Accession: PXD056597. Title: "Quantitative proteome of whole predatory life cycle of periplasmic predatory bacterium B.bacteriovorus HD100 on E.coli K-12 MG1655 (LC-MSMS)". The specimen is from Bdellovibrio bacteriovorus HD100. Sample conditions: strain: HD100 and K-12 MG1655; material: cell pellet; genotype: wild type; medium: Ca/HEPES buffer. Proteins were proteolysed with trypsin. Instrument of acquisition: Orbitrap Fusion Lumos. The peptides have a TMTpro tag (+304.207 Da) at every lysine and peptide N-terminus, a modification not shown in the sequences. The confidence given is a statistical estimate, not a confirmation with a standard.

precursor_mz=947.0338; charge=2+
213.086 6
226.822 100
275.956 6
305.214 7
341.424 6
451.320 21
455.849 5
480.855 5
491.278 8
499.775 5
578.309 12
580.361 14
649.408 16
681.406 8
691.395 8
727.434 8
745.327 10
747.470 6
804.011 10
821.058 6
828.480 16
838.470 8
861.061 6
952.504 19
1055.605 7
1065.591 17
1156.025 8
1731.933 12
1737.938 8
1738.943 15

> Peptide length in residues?
It contains 11 residues.

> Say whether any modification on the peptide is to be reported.
No modification to report.

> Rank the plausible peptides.
GESIFNITFEK
How sure: 0.99

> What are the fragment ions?
y1 451.320; y2 580.361; y3 727.434; y4 828.480; y6 1055.605; b2 491.278; b3 578.309; b4 691.395; b5 838.470; b6 952.504; b7 1065.591; whole tag 305.214